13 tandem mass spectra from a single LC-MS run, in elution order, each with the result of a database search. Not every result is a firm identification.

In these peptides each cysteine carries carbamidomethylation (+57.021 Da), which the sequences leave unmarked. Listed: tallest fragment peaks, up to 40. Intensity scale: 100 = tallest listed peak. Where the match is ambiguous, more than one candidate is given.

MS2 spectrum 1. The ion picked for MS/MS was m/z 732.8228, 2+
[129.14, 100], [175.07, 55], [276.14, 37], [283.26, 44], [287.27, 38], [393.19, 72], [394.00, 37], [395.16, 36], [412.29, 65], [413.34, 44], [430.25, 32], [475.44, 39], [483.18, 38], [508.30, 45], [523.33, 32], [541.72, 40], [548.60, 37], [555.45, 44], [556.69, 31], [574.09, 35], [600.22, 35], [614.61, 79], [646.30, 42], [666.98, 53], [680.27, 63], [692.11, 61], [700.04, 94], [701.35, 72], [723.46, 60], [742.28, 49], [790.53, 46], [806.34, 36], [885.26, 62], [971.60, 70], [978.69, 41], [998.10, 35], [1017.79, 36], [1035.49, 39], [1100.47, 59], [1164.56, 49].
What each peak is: 175.07 -> y1 +R; 393.19 -> y3 +AM(ox); 508.30 -> y4 +D; 806.34 -> y8; 1035.49 -> y11 +GGD; 1164.56 -> y12 +E; 430.25 -> b4
Match: GDKEGGDGAAVDAM(ox)R
Chance of being right: 99%
Could also be: none close

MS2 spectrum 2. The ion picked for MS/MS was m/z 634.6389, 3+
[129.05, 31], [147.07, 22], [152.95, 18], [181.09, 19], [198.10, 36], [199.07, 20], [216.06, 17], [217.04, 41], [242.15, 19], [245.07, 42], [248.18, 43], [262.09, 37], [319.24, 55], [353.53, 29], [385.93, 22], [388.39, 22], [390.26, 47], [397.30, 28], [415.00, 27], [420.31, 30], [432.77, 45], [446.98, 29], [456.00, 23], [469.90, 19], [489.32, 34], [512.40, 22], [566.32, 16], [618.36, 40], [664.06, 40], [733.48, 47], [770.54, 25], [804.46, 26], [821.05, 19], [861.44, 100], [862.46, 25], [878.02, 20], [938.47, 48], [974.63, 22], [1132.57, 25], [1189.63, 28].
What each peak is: 147.07 -> y1 +K; 248.18 -> y2 +T; 319.24 -> y3 +A; 390.26 -> y4 +A; 489.32 -> y5 +V; 618.36 -> y6 +E; 733.48 -> y7 +D; 804.46 -> y8 +A; 861.44 -> y9 +G; 974.63 -> y10 +L; 1132.57 -> y12 +SA; 1189.63 -> y13 +G; 664.06 -> y14(2+) +H; 770.54 -> y17(2+) +GGV; 821.05 -> y18(2+) +T; 878.02 -> y19(2+) +N; 262.09 -> b2 +M(ox)N; 420.31 -> b4 +TG; 385.93 -> b8(2+); 129.05 -> y1-18; 456.00 -> b10-18(2+); 512.40 -> b11-18(2+); 245.07 -> b2-17 or y5(2+); 862.46 -> y9 iso1
Match: M(ox)NTGGVHGSALGADEVAATK
Chance of being right: 99%
Could also be: none close

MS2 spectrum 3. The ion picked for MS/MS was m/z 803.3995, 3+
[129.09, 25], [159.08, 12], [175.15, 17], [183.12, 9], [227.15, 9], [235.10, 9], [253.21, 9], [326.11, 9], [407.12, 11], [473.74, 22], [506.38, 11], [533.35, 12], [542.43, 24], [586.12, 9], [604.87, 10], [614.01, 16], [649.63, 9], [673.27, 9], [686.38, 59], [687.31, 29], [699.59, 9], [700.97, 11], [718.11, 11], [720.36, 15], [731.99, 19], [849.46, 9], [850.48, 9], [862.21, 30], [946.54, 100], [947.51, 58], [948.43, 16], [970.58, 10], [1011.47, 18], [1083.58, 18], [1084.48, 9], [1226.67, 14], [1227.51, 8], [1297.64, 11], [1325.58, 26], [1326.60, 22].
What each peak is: 175.15 -> y1 +R; 720.36 -> y6; 849.46 -> y7 +E; 946.54 -> y8 +P; 473.74 -> y8(2+); 1083.58 -> y9 +H; 699.59 -> y13(2+); 862.21 -> y16(2+) +PLD; 686.38 -> b6; 1011.47 -> b9 +PLD; 506.38 -> b9(2+); 1226.67 -> b12 +ASG; 614.01 -> b12(2+); 1325.58 -> b13 +V; 731.99 -> b14(2+) +H; 253.21 -> b2-17; 604.87 -> b12-18(2+); 687.31 -> b6 iso1; 947.51 -> y8 iso1; 1084.48 -> y9 iso1; 1227.51 -> b12 iso1
Match: IRDGEDPLDASGVHPESYPVVR
Chance of being right: 90%
Could also be: none close

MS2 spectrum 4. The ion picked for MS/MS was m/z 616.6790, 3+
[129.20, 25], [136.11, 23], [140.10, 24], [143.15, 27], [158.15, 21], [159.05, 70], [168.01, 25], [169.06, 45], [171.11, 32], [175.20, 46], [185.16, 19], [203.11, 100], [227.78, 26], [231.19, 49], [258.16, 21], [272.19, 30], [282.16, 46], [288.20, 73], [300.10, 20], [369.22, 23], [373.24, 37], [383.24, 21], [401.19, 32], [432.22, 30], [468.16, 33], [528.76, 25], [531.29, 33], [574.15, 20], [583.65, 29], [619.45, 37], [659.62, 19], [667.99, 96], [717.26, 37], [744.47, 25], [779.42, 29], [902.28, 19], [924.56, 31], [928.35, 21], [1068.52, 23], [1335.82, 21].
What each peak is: 619.45 -> y13(2+); 667.99 -> y14(2+) +P; 231.19 -> b2 +TE; 288.20 -> b3 +G; 401.19 -> b4 +I; 129.20 -> y1-18; 383.24 -> b4-18; 203.11 -> a2; 373.24 -> a4; 924.56 -> y10 or b9
Match: TEGIIPAIESAHAVAGALK
Chance of being right: 90%
Could also be: none close

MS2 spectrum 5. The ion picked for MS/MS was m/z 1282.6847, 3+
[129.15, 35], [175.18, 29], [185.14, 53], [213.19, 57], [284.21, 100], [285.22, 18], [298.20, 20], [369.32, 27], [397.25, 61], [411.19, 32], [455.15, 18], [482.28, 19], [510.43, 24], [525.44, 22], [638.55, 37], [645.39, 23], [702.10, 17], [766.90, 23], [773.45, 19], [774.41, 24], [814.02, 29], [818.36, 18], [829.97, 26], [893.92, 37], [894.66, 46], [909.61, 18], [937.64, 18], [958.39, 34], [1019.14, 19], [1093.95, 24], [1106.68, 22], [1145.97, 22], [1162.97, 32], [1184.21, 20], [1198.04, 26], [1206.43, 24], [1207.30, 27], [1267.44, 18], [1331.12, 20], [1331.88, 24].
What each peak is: 773.45 -> y7; 893.92 -> y17(2+); 958.39 -> y18(2+) +K; 1162.97 -> y23(2+); 1331.12 -> y26(2+) +HIS; 1093.95 -> y32(3+); 213.19 -> b2 +VL; 284.21 -> b3 +A; 397.25 -> b4 +L; 510.43 -> b5 +L; 129.15 -> y1-18; 185.14 -> a2; 369.32 -> a4
Match: VLALLGDSVTTDHISPAGAIKPGTPAAQYLDANGVERK
Chance of being right: 90%
Could also be: none close

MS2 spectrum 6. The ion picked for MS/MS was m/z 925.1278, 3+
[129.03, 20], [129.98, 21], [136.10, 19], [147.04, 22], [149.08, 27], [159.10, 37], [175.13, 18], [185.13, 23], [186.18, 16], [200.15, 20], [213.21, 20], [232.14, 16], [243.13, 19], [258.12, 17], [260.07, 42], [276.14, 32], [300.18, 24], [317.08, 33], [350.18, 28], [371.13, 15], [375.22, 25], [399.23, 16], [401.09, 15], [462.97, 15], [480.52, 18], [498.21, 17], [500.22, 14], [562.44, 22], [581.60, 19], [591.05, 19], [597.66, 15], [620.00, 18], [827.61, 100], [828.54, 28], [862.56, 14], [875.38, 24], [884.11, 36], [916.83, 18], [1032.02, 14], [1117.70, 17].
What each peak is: 147.04 -> y1 +K; 276.14 -> y2 +E; 375.22 -> y3 +V; 875.38 -> y8; 827.61 -> y16(2+); 884.11 -> y17(2+) +L; 260.07 -> b2 +MQ; 317.08 -> b3 +G; 129.03 -> y1-18; 258.12 -> y2-18; 243.13 -> b2-17; 232.14 -> a2; 136.10 -> immonium Y; 159.10 -> immonium W
Match: MQGYEVLWLPGMDHAGIATQTVVEK
Chance of being right: 90%
Could also be: none close

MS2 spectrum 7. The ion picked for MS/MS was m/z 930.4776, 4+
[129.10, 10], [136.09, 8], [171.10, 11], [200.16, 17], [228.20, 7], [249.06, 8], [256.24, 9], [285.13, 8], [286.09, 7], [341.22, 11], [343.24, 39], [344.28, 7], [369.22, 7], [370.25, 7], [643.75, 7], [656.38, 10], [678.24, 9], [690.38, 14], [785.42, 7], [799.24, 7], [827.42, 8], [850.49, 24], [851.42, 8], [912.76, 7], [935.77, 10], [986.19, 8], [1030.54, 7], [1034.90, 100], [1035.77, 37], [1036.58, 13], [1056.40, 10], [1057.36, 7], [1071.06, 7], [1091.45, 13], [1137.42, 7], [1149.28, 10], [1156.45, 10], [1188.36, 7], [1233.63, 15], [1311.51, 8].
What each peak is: 343.24 -> y3 +PVK; 827.42 -> y7; 850.49 -> y14(2+); 935.77 -> y16(2+) +GI; 986.19 -> y17(2+) +T; 1034.90 -> y18(2+) +P; 690.38 -> y18(3+); 1091.45 -> y19(2+) +I; 1233.63 -> y22(2+) +GLN; 1056.40 -> b9; 1311.51 -> b12 +VVG; 656.38 -> b12(2+); 129.10 -> y1-18; 228.20 -> y2-18; 1137.42 -> b10-18; 249.06 -> a2; 1057.36 -> b9 iso1
Match: YLDGM(ox)SDEEVVGLNIPTGIPLRYDLDENLKPVK
Chance of being right: 90%
Could also be: none close

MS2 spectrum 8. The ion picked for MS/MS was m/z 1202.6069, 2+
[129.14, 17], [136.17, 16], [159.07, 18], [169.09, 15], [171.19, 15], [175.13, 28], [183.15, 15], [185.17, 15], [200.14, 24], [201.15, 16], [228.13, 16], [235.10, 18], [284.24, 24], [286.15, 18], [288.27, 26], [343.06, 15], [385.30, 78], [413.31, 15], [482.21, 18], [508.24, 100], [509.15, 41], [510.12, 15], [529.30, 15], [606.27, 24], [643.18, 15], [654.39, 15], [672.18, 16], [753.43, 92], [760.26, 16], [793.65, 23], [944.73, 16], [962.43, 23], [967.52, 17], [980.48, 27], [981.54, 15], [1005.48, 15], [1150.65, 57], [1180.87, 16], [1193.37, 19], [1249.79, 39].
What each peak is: 175.13 -> y1 +R; 288.27 -> y2 +L; 385.30 -> y3 +P; 753.43 -> y7; 980.48 -> y9 +NI; 1150.65 -> y11 +GL; 1249.79 -> y12 +V; 981.54 -> y9 iso1
Match: YLDGM(ox)SDEEVVGLNIPTGIPLR
Chance of being right: 90%
Could also be: none close

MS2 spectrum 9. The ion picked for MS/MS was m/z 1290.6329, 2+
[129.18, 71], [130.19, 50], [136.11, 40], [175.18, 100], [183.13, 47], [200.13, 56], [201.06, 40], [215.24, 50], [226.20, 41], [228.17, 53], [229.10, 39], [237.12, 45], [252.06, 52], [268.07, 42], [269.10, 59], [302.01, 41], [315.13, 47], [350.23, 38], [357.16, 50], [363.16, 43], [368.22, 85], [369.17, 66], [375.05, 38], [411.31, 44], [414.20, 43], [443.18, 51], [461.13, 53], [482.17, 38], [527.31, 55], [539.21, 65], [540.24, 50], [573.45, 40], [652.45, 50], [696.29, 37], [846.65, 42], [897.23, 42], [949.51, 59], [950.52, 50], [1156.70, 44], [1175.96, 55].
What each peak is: 175.18 -> y1 +R; 949.51 -> y8; 368.22 -> b3 +MVH; 482.17 -> b4 +N; 539.21 -> b5 +G; 652.45 -> b6 +I; 350.23 -> b3-18; 1175.96 -> y10 or y20(2+); 136.11 -> immonium Y
Match: MVHNGIEYSDMQLIGEAYQLLR
Chance of being right: 90%
Could also be: none close

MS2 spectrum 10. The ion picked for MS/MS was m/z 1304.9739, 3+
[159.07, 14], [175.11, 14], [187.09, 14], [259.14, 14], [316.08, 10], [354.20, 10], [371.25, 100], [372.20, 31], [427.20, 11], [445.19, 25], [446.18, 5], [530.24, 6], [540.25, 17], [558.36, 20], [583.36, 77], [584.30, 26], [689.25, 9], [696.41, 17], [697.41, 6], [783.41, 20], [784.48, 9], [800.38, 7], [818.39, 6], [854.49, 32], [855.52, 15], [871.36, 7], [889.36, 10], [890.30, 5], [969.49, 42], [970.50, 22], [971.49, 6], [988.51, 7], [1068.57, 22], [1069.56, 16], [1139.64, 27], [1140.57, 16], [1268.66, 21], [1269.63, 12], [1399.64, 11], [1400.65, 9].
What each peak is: 175.11 -> y1 +R; 783.41 -> y6; 854.49 -> y7 +A; 818.39 -> y22(3+); 371.25 -> b4; 969.49 -> b10; 871.36 -> b18(2+); 354.20 -> b4-17; 372.20 -> b4 iso1; 784.48 -> y6 iso1; 855.52 -> y7 iso1; 970.50 -> b10 iso1
Match: LEAGAQQISAGDYGVALPVVSRDEFGDLTVAFNEMSR
Chance of being right: 60%
Could also be: another sequence or form (prob. 40%)

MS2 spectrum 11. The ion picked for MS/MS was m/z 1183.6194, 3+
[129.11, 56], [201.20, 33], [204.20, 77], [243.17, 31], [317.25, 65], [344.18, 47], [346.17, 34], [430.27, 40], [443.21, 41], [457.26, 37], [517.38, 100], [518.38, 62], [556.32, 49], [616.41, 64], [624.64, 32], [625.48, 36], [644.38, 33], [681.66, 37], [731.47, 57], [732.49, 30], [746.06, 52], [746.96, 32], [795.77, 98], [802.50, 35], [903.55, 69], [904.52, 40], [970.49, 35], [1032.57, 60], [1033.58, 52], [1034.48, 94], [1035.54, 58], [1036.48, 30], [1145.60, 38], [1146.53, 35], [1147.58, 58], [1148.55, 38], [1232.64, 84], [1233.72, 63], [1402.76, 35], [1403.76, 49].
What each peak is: 204.20 -> y2 +GK; 317.25 -> y3 +L; 430.27 -> y4 +L; 517.38 -> y5 +S; 616.41 -> y6 +V; 731.47 -> y7 +D; 802.50 -> y8 +A; 903.55 -> y9 +T; 1032.57 -> y10 +E; 1145.60 -> y11 +L; 1232.64 -> y12 +S; 1402.76 -> y14 +GL; 1034.48 -> b9; 1147.58 -> b10 +L; 746.06 -> b14(2+); 129.11 -> y1-18; 443.21 -> b4-17; 732.49 -> y7 iso1; 904.52 -> y9 iso1; 1035.54 -> b9 iso1; 1148.55 -> b10 iso1; 1233.72 -> y12 iso1
Match: KAM(ox)LQDM(ox)AILTGGQVISEEVGLSLETADVSLLGK
Chance of being right: 99%
Could also be: none close

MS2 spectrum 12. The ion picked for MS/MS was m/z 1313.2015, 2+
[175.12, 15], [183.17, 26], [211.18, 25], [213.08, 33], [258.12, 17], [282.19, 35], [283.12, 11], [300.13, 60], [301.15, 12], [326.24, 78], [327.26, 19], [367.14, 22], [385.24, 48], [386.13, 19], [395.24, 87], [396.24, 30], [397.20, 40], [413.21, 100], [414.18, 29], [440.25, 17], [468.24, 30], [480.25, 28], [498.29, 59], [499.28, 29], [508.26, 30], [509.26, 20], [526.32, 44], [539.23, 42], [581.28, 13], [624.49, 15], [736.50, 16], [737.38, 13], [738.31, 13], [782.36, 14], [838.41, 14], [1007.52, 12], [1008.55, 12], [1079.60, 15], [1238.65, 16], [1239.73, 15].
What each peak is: 175.12 -> y1 +R; 385.24 -> y3 +PL; 1007.52 -> y9; 1238.65 -> y11 +CA; 211.18 -> b2 +IP; 326.24 -> b3 +D; 413.21 -> b4 +S; 526.32 -> b5 +L; 395.24 -> b4-18; 508.26 -> b5-18; 183.17 -> a2; 498.29 -> a5; 736.50 -> b7 or y6; 396.24 -> b4-18 iso1; 414.18 -> b4 iso1; 1239.73 -> y11 iso1
Match: IPDSLPLDAAAPLLCAGITTYSPLR
Chance of being right: 90%
Could also be: none close

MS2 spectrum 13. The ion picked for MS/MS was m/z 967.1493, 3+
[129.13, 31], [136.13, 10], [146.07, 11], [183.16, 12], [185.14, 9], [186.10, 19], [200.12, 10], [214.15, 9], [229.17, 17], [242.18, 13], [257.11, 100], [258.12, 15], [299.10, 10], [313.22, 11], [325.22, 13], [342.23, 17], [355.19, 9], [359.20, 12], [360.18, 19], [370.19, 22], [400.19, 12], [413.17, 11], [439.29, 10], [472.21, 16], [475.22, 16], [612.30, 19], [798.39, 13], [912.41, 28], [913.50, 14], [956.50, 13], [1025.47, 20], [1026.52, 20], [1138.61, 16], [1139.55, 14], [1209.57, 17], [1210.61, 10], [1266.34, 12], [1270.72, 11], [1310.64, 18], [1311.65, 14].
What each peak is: 360.18 -> y3 +NAR; 475.22 -> y4 +D; 612.30 -> y5 +H; 798.39 -> y6 +W; 912.41 -> y7 +N; 1025.47 -> y8 +L; 1138.61 -> y9 +L; 1209.57 -> y10 +A; 1310.64 -> y11 +T; 129.13 -> b2 +AG; 257.11 -> b3 +Q; 370.19 -> b4 +I; 1270.72 -> b24(2+); 229.17 -> a3 or y2-17; 342.23 -> y3-18 or a4; 913.50 -> y7 iso1; 1139.55 -> y9 iso1; 1210.61 -> y10 iso1; 1311.65 -> y11 iso1
Match: AGQIFDDTSAQLVATATALLNWHDNAR
Chance of being right: 99%
Could also be: none close

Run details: Organism of origin: Mycolicibacterium smegmatis. Experimental condition: material: whole cells; medium: Middlebrook 7H9; time: mid-exponential phase (OD600 0.8); genotype: nagA deletion mutant. Cleavage enzyme: trypsin. The peptides were measured on Orbitrap Fusion. Fragment masses are of low resolution, good to about 0.5 m/z.